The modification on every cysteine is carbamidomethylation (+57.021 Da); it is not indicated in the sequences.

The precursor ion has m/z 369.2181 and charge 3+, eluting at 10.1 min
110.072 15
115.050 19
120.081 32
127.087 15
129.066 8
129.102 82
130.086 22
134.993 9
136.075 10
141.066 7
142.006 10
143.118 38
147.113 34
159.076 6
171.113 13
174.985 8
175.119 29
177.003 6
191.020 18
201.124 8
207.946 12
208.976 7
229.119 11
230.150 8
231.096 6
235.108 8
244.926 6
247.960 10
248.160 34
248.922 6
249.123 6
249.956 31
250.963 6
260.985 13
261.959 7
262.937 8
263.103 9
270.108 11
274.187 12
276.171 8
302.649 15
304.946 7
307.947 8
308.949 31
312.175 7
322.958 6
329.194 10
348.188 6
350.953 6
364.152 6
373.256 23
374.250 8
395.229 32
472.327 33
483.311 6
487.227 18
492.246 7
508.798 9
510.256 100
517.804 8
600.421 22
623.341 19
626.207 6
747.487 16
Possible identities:
* AGTEFKVVVR (prob. 99%)
Mods: none
Monoisotopic mass: 1104.6291 Da
Matched intensity: 20%
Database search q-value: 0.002
From protein: Aminomethyltransferase (LOC100824957, I1J202)
Residues: 380-389
Residues whose order the peaks leave open: T3-E4
Matched peaks:
175.119 y1
274.187 y2
373.256 y3
472.327 y4
600.421 y5
747.487 y6
374.250 y6++
517.804 y9++
129.066 b2
508.798 y9-H2O++
120.081 imm. F

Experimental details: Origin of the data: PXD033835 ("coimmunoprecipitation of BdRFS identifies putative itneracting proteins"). The analysed material came from Brachypodium distachyon. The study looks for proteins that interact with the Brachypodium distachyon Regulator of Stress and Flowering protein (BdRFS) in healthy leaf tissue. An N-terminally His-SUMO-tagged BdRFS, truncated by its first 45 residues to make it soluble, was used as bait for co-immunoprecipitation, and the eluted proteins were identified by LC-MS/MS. Sample details: material: leaf; health: healthy; extract: co-immunoprecipitation eluate, in-gel trypsin digest. Peptides were generated by digestion with trypsin. Spectra were acquired by HCD fragmentation; the instrument was Q Exactive HF.